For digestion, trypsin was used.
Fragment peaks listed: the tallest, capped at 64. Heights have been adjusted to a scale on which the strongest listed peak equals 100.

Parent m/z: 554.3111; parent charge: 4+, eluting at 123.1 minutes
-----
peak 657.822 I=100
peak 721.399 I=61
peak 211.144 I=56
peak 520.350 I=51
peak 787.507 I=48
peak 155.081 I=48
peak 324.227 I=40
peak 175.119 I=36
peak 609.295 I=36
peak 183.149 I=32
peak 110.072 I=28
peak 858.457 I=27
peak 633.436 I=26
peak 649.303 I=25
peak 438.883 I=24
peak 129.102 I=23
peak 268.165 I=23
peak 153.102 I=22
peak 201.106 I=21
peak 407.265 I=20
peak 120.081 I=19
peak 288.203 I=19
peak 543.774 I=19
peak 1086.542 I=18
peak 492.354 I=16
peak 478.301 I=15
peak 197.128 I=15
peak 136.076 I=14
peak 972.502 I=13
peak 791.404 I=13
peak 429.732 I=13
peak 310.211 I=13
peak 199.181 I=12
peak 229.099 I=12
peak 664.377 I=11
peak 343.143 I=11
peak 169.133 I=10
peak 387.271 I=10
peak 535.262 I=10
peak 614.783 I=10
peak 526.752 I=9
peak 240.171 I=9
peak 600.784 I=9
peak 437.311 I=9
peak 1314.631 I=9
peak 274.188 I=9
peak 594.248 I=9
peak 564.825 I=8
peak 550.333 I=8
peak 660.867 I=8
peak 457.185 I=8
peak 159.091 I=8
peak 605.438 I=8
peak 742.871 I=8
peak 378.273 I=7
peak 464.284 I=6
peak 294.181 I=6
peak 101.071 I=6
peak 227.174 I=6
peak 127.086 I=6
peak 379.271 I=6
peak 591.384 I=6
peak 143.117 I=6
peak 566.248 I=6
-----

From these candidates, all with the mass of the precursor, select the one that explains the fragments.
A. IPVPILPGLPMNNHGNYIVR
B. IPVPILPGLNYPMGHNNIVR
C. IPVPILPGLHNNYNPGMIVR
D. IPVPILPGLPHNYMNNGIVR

A, which is IPVPILPGLPMNNHGNYIVR. Matched b and y ions per candidate: 23 for A, 14 for B, 14 for C and 15 for D.

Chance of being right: 0.98
Annotation:
* 175.119 = y1
* 274.188 = y2
* 387.271 = y3
* 550.333 = y4
* 664.377 = y5
* 721.399 = y6
* 858.457 = y7
* 429.732 = y7(2+)
* 972.502 = y8
* 1086.542 = y9
* 543.774 = y9(2+)
* 609.295 = y10(2+)
* 1314.631 = y11
* 657.822 = y11(2+)
* 438.883 = y11(3+)
* 742.871 = y13(2+)
* 791.404 = y14(2+)
* 211.144 = b2
* 310.211 = b3
* 407.265 = b4
* 520.350 = b5
* 633.436 = b6
* 787.507 = b8
* 535.262 = y9-NH3(2+)
* 600.784 = y10-NH3(2+)
* 649.303 = y11-NH3(2+)
* 183.149 = a2
* 379.271 = a4
* 492.354 = a5
* 605.438 = a6
* 127.086 = internal-PG-CO
* 155.081 = internal-PG
* 169.133 = internal-PV-CO
* 197.128 = internal-PV
* 199.181 = internal-IL-CO
* 201.106 = internal-PM-CO
* 227.174 = internal-IL
* 229.099 = internal-PM
* 268.165 = internal-LPG
* 294.181 = internal-PVP
* 324.227 = internal-PIL
* 343.143 = internal-PMN
* 457.185 = internal-PMNN
* 478.301 = internal-PILPG
* 591.384 = internal-PILPGL
* 594.248 = internal-PMNNH
* 110.072 = imm. H
* 136.076 = imm. Y